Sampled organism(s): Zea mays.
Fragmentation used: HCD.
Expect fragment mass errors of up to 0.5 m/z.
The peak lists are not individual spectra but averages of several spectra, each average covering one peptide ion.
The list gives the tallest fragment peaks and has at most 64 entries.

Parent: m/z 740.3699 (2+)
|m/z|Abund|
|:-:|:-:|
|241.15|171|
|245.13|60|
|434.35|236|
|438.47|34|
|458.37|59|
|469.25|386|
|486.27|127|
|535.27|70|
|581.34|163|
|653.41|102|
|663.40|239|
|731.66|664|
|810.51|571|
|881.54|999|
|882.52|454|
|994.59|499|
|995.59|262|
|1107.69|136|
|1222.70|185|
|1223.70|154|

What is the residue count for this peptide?
A total of 13 residues.

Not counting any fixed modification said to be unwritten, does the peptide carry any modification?
Modifications to report: none.

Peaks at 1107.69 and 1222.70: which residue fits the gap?
The separation is 115.01, consistent with aspartate (D) at residue mass 115.03.

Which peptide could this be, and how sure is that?
QEDLLAFNDSLSK, 0.99

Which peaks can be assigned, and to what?
881.54 [y8], 731.66 [precursor-H2O²⁺], 810.51 [y7], 994.59 [y9], 882.52 [y8 M+1], 469.25 [b4-NH3], 995.59 [y9 M+1], 663.40 [y6], 434.35 [y4], 1222.70 [y11], 241.15 [b2-NH3], 581.34 [b5-H2O], 1223.70 [y11 M+1], 1107.69 [y10], 486.27 [b4], 653.41 [b6-NH3], 458.37 [a4]

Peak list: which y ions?
y4, y6, y7, y8, y9, y10 and y11.

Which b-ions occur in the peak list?
b4.

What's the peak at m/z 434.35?
Ion: y4. m/z: 434.35. Corresponds to the last 4 residues (SLSK), charge 1+.